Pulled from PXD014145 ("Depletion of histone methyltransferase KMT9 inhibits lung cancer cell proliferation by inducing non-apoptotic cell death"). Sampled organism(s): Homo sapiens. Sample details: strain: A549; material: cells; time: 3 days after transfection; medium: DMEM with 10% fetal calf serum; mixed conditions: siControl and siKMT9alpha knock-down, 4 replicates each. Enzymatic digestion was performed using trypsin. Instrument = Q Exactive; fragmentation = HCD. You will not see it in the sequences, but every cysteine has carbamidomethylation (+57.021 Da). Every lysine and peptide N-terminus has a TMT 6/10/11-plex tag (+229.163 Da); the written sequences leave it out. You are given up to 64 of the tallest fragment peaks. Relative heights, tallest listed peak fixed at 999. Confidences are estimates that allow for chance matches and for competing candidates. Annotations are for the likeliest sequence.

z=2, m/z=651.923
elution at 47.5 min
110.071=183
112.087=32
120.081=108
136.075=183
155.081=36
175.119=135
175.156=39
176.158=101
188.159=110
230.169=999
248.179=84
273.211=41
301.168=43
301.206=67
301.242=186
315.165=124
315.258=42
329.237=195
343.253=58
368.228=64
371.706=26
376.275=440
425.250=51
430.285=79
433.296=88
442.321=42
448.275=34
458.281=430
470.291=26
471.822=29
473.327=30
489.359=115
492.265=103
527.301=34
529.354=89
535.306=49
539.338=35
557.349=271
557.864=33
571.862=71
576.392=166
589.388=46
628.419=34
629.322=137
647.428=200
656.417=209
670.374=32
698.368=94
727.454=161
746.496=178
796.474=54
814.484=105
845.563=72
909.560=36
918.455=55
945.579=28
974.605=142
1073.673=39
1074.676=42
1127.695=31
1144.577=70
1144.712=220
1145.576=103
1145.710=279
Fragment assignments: y1 = 376.275, y2 = 489.359, y3 = 576.392, y4 = 647.428, y5 = 746.496, y6 = 845.563, y7 = 974.605, b1 = 329.237, b2 = 458.281, b3 = 557.349, b4 = 656.417, b5 = 727.454, b6 = 814.484, b3-H2O = 539.338, b6-H2O = 796.474, b7-H2O = 909.560, a1 = 301.242, a2 = 430.285, a3 = 529.354, a4 = 628.419, cleaved tag = 230.169
Candidate sequences:
#1 VEVVASLK [confident]
PTMs: only the fixed ones; Formula: C54[13C]8H109N11[15N]2O16; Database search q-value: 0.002; Precursor neutral mass: 1301.831 Da; Order taken from the database: none